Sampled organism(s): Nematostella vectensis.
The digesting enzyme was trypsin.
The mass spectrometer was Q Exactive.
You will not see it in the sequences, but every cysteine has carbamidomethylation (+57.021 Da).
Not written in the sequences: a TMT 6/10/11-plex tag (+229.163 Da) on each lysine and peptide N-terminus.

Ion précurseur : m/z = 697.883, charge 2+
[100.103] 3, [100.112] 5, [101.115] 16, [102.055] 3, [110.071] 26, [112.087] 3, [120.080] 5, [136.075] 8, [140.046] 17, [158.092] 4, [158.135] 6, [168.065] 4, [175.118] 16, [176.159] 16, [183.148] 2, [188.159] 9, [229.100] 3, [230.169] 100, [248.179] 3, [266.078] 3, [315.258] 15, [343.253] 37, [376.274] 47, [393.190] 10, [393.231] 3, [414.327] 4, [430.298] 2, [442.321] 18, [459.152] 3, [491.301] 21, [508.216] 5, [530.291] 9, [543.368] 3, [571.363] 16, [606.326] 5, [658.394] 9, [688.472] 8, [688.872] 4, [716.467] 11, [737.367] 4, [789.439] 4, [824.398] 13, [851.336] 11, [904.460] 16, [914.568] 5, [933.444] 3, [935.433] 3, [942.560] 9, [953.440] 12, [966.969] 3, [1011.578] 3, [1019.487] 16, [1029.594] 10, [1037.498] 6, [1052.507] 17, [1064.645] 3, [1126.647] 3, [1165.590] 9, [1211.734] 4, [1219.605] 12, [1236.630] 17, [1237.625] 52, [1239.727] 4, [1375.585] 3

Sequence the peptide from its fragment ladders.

Precursor m/z 697.883, charge 2+, neutral mass 1393.751 Da.

y ladder, starting at 19.018 for water plus a proton, read from the C-terminus:
y1 376.274: +357.256 = K(+229.16)
y2 491.301: +115.027 = D
y3 606.326: +115.025 = D
y4 737.367: +131.041 = M
y5 824.398: +87.031 = S
y6 953.440: +129.042 = E
y7 1052.507: +99.067 = V
Gap from the last y ion to MH+: 342.25 = L/I with the terminal +229.16

Beginning at a proton (1.007), read the b ions from the N-terminus:
b1 343.253: +342.246 = L/I with the terminal +229.16
b2 442.321: +99.068 = V
b3 571.363: +129.042 = E
b4 658.394: +87.031 = S
b5 789.439: +131.045 = M
b6 904.460: +115.021 = D
b7 1019.487: +115.027 = D
The whole peptide (MH+ - H2O) lies 357.26 above the last b ion, matching K(+229.16)

The peptide LVESMDDK is the match, with a theoretical mass of 1393.753 Da. Note that the steps do not separate L from I.

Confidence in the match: 0.99
Fragment matches:
mz,ion
230.169,whole tag
376.274,y1
343.253,b1
491.301,y2
442.321,b2
1052.507,y7
1019.487,b7
571.363,b3
904.460,b6
315.258,a1
824.398,y5
953.440,y6
658.394,b4
606.326,y3
688.872,p-H2O++
789.439,b5
737.367,y4
414.327,a2
935.433,y6-H2O
543.368,a3
102.055,immonium E